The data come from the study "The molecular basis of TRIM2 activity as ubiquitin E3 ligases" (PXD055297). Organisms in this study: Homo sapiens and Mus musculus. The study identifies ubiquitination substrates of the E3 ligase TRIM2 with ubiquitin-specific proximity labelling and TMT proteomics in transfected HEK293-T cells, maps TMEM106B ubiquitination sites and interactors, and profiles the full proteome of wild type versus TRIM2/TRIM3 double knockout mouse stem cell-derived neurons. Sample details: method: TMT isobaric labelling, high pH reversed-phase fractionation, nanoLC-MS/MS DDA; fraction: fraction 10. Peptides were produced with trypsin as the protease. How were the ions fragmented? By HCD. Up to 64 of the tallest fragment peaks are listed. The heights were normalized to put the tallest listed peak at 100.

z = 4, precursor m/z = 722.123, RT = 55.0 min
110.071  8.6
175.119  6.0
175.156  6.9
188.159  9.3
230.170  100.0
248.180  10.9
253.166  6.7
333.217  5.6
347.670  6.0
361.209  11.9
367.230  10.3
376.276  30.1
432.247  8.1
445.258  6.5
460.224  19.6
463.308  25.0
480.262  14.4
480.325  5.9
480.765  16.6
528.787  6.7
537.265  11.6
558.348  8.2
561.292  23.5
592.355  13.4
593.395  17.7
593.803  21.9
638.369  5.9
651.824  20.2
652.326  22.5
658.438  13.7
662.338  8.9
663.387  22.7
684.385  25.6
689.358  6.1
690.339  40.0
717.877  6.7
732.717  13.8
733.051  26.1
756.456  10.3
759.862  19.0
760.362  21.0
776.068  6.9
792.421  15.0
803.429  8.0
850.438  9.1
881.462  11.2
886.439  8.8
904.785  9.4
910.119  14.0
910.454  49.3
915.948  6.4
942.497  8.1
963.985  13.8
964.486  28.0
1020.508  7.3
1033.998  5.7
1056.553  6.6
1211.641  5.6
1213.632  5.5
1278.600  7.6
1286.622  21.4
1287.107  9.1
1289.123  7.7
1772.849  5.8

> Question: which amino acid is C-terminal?
It is lysine (K).

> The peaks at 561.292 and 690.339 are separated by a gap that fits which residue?
Spacing 129.047 -> glutamate (E), residue mass 129.043.

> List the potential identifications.
1. (+229.16)-MAEELRPMDTDK(+229.16)ESMAESK(+229.16) | 0.99

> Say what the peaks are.
intact tag at 230.170; a1+ at 333.217; b1+ at 361.209; y1+ at 376.276; b2+ at 432.247; y2+ at 463.308; b6++ at 480.262; b6++ isotope at 480.765; b7++ at 528.787; b3+ at 561.292; y3+ at 592.355; b9++ at 651.824; b9++ isotope at 652.326; a4+ at 662.338; y4+ at 663.387; y8++ at 684.385; b4+ at 690.339; y15+++ at 732.717; y15+++ isotope at 733.051; b11++ at 759.862; b11++ isotope at 760.362; y10++ at 792.421; b5+ at 803.429; y6+ at 881.462; b6-NH3+ at 942.497; y13++ at 963.985; y13++ isotope at 964.486